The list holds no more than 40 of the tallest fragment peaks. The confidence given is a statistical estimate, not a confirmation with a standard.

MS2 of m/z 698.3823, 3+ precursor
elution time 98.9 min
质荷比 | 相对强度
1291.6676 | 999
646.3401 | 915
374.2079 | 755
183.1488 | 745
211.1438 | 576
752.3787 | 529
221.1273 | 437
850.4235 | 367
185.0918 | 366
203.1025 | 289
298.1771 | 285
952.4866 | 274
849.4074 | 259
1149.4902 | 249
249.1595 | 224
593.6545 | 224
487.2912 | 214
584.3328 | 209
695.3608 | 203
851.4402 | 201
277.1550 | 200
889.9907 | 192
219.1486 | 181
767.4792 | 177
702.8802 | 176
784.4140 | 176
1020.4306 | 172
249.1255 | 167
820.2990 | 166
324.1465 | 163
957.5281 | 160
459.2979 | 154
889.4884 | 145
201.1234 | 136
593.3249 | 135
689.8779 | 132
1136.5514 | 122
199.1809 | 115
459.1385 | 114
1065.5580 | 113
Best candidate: TTIPIYLPEITVGPHQGTR - confident, 99%
Molecular formula: C95H153N25O28
Intensity explained: 53%
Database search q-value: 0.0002
Measured neutral mass: 2092.125 Da
Termini: one end was not made by the enzyme
Labelled peaks: y6 at 695.3608; y7 at 752.3787; y8 at 851.4402; y9 at 952.4866; y12 at 1291.6676; y12(2+) at 646.3401; y13(2+) at 702.8802; y14(2+) at 784.4140; y16(2+) at 889.4884; y16(3+) at 593.3249; b2 at 203.1025; b2-18 at 185.0918; b3-18 at 298.1771; int. PIY at 374.2079; int. IPIY at 487.2912; y16(3+) iso1 at 593.6545; y16(2+) iso1 at 889.9907

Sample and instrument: The sample under study is from Cricetulus griseus. Sample details: strain: CHO-K1 (monoclonal antibody producing); material: cells; medium: SFM-II; treatment: 37 °C (no shift). Proteins were digested with trypsin. Precursors were fragmented using HCD; instrument: Orbitrap Eclipse.